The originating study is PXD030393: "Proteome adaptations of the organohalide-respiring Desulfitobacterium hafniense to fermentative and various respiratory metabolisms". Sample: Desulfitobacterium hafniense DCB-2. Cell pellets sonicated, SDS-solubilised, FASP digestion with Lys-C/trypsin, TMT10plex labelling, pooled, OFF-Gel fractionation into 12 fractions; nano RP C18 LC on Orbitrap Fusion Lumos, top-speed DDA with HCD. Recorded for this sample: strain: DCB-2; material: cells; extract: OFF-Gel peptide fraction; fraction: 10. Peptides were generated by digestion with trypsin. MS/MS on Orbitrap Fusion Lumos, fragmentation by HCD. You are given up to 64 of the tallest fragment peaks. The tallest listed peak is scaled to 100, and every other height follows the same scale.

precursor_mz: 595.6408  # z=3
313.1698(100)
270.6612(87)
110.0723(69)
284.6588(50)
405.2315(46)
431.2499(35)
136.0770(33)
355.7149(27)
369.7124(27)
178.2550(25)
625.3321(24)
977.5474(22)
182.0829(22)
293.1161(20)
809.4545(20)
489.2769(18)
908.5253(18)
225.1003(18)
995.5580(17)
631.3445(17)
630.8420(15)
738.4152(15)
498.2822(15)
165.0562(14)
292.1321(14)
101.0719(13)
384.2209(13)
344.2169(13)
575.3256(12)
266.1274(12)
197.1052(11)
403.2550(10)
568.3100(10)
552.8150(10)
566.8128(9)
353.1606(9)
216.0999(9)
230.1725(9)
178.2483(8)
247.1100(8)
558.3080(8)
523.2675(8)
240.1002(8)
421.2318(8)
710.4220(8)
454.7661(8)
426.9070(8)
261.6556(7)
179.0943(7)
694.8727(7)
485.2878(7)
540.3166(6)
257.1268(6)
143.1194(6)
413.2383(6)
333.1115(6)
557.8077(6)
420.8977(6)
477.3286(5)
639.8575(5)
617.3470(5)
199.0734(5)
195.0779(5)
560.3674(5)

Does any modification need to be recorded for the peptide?
Yes, a TMT 6/10/11-plex tag on the N-terminus.

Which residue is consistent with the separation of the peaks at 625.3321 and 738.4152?
Peak-to-peak difference 113.0831; matches leucine or isoleucine (L/I), residue mass 113.0841.

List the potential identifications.
[+229.1629]-NSHGLAVSHQQSQY (prob. 99%)

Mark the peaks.
182.0829 = y(1), 344.2169 = b(1), 431.2499 = b(2), 568.3100 = b(3), 284.6588 = b(3) 2+, 625.3321 = b(4), 313.1698 = b(4) 2+, 738.4152 = b(5), 369.7124 = b(5) 2+, 809.4545 = b(6), 405.2315 = b(6) 2+, 908.5253 = b(7), 454.7661 = b(7) 2+, 995.5580 = b(8), 498.2822 = b(8) 2+, 566.8128 = b(9) 2+, 630.8420 = b(10) 2+, 694.8727 = b(11) 2+, 292.1321 = y(2)-H2O, 293.1161 = y(2)-NH3, 413.2383 = b(2)-H2O, 977.5474 = b(8)-H2O, 489.2769 = b(8)-H2O 2+, 557.8077 = b(9)-H2O 2+, 403.2550 = a(2), 540.3166 = a(3), 710.4220 = a(5), 197.1052 = int(SH-CO), 216.0999 = int(QS), 225.1003 = int(SH), 257.1268 = int(QQ), 266.1274 = int(HQ), 353.1606 = int(SHQ), 101.0719 = Q immonium, 110.0723 = H immonium, 136.0770 = Y immonium, 230.1725 = intact tag, 631.3445 = b(10) 2+ iso1

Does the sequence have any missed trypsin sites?
None were missed.

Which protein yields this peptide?
Peptidase U62 modulator of DNA gyrase (Dhaf_4087, B8FT80), residues 169 to 182.

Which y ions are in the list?
y1.